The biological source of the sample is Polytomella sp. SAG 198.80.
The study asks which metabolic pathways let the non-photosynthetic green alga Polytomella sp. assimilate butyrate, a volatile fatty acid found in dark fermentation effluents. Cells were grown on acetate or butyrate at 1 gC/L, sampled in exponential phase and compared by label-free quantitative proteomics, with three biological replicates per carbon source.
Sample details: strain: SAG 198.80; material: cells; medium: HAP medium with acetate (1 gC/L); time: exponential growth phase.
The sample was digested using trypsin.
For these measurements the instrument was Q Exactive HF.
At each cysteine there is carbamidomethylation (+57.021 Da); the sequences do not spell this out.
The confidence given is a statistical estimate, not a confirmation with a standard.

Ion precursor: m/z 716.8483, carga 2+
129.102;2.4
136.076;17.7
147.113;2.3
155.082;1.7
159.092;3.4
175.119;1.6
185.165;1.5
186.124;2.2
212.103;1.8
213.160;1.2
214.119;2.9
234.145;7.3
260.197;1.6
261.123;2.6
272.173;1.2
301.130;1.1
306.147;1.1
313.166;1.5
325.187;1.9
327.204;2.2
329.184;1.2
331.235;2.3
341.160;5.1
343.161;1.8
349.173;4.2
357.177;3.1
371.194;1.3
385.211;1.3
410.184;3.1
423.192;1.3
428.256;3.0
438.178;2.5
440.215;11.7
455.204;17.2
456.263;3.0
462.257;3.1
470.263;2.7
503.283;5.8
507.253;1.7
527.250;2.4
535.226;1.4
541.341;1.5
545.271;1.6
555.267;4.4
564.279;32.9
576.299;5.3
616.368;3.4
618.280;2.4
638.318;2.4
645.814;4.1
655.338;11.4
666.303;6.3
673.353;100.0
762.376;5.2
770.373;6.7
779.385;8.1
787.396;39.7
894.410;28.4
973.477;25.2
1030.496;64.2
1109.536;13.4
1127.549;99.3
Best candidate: AAYPGWNPNLDSK
Confidence: 0.99
Modifications: none
Precursor mass error: +2.6 ppm
Explained intensity: 82%
Bonds covered: 11 of 12
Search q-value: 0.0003
From protein: Peptidase M20 dimerisation domain-containing protein (PPAR00522_LOCUS15476, A0A7S0VFN2)
Neutral mass: 1431.682 Da
Order not shown by the fragments: none
Peak identities: y1 = 147.113; y2 = 234.145; y3 = 349.173; y4 = 462.257; y5 = 576.299; y6 = 673.353; y7 = 787.396; y8 = 973.477; y9 = 1030.496; y10 = 1127.549; y10++ = 564.279; y11++ = 645.814; b3 = 306.147; y1-H2O = 129.102; y6-H2O = 655.338; y7-NH3 = 770.373; y10-H2O = 1109.536; internal-PG = 155.082; internal-NP = 212.103; internal-YP = 261.123; internal-WN = 301.130; internal-PNL = 325.187; internal-PGW = 341.160; internal-NLD = 343.161; internal-PNLD = 440.215; internal-PGWN = 455.204; internal-PNLDS = 527.250; internal-PGWNPN = 666.303; imm Y = 136.076; imm W = 159.092